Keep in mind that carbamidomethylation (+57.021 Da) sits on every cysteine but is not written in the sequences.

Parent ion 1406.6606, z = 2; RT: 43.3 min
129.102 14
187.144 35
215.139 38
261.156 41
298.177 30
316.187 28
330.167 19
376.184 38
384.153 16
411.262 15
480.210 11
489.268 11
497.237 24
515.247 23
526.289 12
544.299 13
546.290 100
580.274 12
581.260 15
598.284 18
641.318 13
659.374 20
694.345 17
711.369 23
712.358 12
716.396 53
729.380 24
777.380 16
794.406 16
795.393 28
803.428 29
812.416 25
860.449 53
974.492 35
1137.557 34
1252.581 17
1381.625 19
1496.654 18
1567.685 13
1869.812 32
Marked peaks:
261.156,y(2)
376.184,y(3)
489.268,y(4)
546.290,y(5)
659.374,y(6)
716.396,y(7)
803.428,y(8)
860.449,y(9)
974.492,y(10)
1137.557,y(11)
1252.581,y(12)
1381.625,y(13)
1496.654,y(14)
1567.685,y(15)
1869.812,y(18)
215.139,b(2)
316.187,b(3)
544.299,b(5)
729.380,b(7)
129.102,y(1)-H2O
298.177,b(3)-H2O
411.262,b(4)-H2O
526.289,b(5)-H2O
641.318,b(6)-NH3
711.369,b(7)-H2O
712.358,b(7)-NH3
812.416,b(8)-H2O
187.144,a(2)
330.167,internal TLD
Suggested sequence: TLTLDNATISNTADEDYNGSGIGIDNK
Match confidence: very high
Modified residues: none
Molecular formula: C116H186N32O49
Error: +0.7 ppm
Explained intensity: 81%
Bond coverage: 19 of 26
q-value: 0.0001
Stretches of unproven order: T1-L2, L4-D5, N6-A7, T8-I9, S10-T12, N26-K27

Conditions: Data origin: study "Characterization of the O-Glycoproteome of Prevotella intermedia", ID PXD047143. Source species: Prevotella intermedia ATCC 25611 = DSM 20706. The proteins had been digested by trypsin. The instrument in this experiment was Orbitrap Fusion Lumos.